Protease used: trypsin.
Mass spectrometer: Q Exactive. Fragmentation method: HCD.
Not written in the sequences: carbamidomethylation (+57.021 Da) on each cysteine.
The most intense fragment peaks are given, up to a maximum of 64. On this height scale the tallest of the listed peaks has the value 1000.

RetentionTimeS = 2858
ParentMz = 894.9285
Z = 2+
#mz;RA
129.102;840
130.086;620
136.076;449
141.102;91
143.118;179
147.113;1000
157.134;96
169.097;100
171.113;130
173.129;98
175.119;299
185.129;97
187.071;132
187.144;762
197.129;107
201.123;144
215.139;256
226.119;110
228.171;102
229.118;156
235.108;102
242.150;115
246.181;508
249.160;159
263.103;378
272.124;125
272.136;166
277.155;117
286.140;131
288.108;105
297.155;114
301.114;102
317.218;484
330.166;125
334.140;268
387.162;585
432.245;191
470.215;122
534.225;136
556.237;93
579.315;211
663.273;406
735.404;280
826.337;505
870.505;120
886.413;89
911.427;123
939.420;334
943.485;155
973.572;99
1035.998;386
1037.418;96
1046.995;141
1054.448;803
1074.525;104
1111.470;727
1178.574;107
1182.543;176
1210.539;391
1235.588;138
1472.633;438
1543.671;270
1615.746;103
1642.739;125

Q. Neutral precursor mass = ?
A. Evaluating 2 × (m/z − 1.00728) gives 1787.842 Da.

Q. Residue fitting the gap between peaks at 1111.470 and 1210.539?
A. gap=99.069; residue=valine (V); residue mass=99.068

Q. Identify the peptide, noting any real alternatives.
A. RDDFEYIDGVFDAVK
ID confidence: 99%
Not ruled out: none in contention

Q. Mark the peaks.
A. {"y_1": 147.113, "y_1-18": 129.102, "b_8": 1054.448, "b_9": 1111.470, "y_1-17": 130.086, "b_3": 387.162, "y_2": 246.181, "b_6": 826.337, "y_3": 317.218, "imm Y": 136.076, "b_12": 1472.633, "b_5": 663.273, "b_10": 1210.539, "int. DF": 263.103, "b_7": 939.420, "y_7": 735.404, "b_13": 1543.671, "int. FDA": 334.140, "y_5": 579.315, "y_4": 432.245, "int. AV-28": 143.118, "a_10": 1182.543, "b_2": 272.136, "int. YI-28": 249.160, "int. ID": 229.118, "int. ID-28": 201.123, "b_4": 534.225, "int. DA": 187.071, "int. IDG": 286.140, "int. AV": 171.113, "b_14": 1642.739, "int. DGV": 272.124, "a_7": 911.427, "b_7(2+)": 470.215, "int. YI": 277.155, "int. DF-28": 235.108, "y_2-18": 228.171, "b_8-17": 1037.418, "b_9(2+)": 556.237, "precursor-17(2+)": 886.413}

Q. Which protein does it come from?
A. D,D-heptose 1,7-bisphosphate phosphatase (gmhB, B6EHZ1), residues 24 to 38.

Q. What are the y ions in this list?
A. y1, y2, y3, y4, y5 and y7.

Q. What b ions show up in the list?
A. b2, b3, b4, b5, b6, b7, b8, b9, b10, b12, b13 and b14.